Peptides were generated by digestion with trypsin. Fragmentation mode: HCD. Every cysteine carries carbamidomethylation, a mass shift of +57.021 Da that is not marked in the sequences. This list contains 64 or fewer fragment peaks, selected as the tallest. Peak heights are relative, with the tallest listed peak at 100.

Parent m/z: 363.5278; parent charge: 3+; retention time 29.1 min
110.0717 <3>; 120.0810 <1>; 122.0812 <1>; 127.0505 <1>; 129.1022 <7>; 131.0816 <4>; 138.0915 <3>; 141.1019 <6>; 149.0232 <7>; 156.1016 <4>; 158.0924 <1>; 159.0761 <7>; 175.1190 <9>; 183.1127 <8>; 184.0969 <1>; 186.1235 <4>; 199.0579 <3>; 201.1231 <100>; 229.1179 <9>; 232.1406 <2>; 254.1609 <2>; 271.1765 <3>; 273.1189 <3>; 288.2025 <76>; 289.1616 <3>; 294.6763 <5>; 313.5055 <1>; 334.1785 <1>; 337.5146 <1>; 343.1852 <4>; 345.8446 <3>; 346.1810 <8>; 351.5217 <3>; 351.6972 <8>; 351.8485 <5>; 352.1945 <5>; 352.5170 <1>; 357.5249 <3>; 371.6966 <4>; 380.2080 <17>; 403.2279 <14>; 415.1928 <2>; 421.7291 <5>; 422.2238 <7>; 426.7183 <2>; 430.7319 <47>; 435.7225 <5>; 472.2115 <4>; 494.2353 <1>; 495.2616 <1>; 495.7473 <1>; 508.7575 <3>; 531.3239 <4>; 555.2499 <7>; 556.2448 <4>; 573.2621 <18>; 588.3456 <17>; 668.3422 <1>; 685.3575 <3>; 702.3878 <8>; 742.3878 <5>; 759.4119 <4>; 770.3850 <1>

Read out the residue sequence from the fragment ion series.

The precursor at m/z 363.5278 with charge 3+ has a neutral mass of 1087.562 Da.

y series, C-terminal residue first, counted from water plus a proton (19.018):
y1 175.1190: +156.1012 = R
y2 288.2025: +113.0835 = L/I
y3 403.2279: +115.0254 = D
y4 531.3239: +128.0960 = K
y5 588.3456: +57.0217 = G
y6 702.3878: +114.0422 = N
y7 759.4119: +57.0241 = G
From: last y ion; to: whole peptide (MH+); difference: 329.16 = a gap (residues unknown)

Partial sequence: [329.16 Da]GNGKDLR. L is written for L/I.

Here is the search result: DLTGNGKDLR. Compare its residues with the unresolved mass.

Gap 329.16 -> DLT (329.159)
Its calculated mass is 1087.562 Da, and the precursor gives 1087.562.

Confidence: 0.99
Marked peaks:
int. TG-CO 131.0816
y1-NH3 158.0924
int. TG 159.0761
y1 175.1190
int. GK 186.1235
a2 201.1231
b2 229.1179
y2-NH3 271.1765
int. TGN 273.1189
y2 288.2025
y5^2 294.6763
y6-NH3^2 343.1852
y6^2 351.6972
precursor-H2O^3 357.5249
y7-NH3^2 371.6966
y7^2 380.2080
y3 403.2279
int. NGKD 415.1928
y8-H2O^2 421.7291
y8^2 430.7319
y4 531.3239
y5 588.3456
y6-NH3 685.3575
y6 702.3878
y7-NH3 742.3878
y7 759.4119